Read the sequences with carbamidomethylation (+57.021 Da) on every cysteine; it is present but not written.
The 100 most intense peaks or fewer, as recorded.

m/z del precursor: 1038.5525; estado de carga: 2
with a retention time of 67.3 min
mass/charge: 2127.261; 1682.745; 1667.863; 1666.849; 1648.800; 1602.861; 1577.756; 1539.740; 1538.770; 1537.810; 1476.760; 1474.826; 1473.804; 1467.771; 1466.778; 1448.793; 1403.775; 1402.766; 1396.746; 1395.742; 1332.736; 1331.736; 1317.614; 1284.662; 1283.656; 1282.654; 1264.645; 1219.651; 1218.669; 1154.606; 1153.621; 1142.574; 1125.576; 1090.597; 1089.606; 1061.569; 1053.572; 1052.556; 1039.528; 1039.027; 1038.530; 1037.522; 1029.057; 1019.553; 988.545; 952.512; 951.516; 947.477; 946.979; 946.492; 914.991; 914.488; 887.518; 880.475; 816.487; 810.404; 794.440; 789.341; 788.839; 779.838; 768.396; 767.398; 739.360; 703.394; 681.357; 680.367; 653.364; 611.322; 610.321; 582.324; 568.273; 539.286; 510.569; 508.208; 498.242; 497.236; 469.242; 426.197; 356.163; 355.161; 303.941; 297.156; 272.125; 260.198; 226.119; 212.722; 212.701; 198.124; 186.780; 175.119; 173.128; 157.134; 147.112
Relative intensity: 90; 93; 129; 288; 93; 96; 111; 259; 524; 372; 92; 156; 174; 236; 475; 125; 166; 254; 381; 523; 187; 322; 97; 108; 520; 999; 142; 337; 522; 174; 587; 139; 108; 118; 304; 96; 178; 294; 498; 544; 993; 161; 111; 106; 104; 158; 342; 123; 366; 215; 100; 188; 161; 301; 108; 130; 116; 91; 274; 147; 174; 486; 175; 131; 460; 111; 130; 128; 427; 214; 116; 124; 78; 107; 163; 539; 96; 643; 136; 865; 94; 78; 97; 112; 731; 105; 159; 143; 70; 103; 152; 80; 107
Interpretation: ALPQEAAIETTAISSSM[+15.9949]VIK
Certainty: very high, 99%
Mods: oxidation on M17
Calculated mass: 2075.0820 Da
Mass error: +4.1 ppm
Bonds covered: 14 of 19
Protein: Titin (Ttn, A2ASS6)
Observed mass: 2075.090 Da
Residues the ladder does not order: A1-L2, P3-Q4, S15-V18
Identified fragments: 147.112: y1, 260.198: y2, 680.367: y6, 767.398: y7, 880.475: y8, 951.516: y9, 1052.556: y10, 1153.621: y11, 1282.654: y12, 1395.742: y13, 1466.778: y14, 1537.810: y15, 1666.849: y16, 946.492: y18^2, 539.286: b5, 610.321: b6, 681.357: b7, 794.440: b8, 1125.576: b11, 703.394: y7-64, 816.487: y8-64, 887.518: y9-64, 1264.645: y12-18, 1331.736: y13-64, 1448.793: y14-18, 1602.861: y16-64, 914.488: y18-64^2, 157.134: a2, 582.324: a6, 653.364: a7, 272.125: internal-EAA, 355.161: internal-PQE, 426.197: internal-PQEA, 497.236: internal-PQEAA, 356.163: internal-PQE 13C, 498.242: internal-PQEAA 13C, 611.322: b6 13C, 768.396: y7 13C, 914.991: y18-64^2 13C, 952.512: y9 13C, 1283.656: y12 13C, 1284.662: y12 13C2, 1332.736: y13-64 13C, 1396.746: y13 13C, 1467.771: y14 13C, 1667.863: y16 13C

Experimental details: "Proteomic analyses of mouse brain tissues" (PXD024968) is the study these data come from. Organism(s): Mus musculus. The digestion used trypsin. How were the spectra acquired? On Q Exactive HF, using HCD.